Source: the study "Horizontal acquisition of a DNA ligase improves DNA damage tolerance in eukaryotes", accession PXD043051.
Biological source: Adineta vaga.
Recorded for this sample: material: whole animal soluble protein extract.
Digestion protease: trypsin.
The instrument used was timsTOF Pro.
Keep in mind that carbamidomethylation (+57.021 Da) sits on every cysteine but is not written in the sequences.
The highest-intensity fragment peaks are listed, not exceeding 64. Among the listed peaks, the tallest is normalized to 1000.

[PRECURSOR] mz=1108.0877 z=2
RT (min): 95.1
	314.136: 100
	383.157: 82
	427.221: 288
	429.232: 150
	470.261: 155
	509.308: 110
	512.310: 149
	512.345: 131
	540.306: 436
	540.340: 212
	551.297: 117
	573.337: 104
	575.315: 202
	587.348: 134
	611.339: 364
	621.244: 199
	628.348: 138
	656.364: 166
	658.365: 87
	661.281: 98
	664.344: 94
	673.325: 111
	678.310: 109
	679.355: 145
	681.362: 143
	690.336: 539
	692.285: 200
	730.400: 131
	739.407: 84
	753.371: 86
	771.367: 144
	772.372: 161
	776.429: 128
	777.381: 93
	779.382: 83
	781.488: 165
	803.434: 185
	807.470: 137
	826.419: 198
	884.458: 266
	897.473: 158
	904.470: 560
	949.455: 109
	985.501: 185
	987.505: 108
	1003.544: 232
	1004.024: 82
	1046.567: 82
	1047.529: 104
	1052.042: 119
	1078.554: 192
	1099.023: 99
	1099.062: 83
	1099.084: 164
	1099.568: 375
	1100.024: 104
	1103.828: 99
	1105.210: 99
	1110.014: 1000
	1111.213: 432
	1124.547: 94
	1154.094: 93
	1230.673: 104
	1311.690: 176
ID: LPSEIACLTNLVTLDLSNNK (0.70); or LPSEIACLTNLVTLDISNNK (0.30)
What each peak is (first sequence): 314.136 -> PSE internal | 427.221 -> b4 | 429.232 -> VTLD internal | 512.310 -> a5 | 540.306 -> b5 | 575.315 -> y5 | 611.339 -> b6 | 673.325 -> y6-NH3 | 690.336 -> y6 | 753.371 -> b7-H2O | 771.367 -> b7 | 803.434 -> y7 | 884.458 -> b8 | 904.470 -> y8 | 985.501 -> b9 | 1003.544 -> y9 | 1099.084 -> p-H2O(2+) | 1099.568 -> p-NH3(2+) | 1230.673 -> y11 | 1311.690 -> b12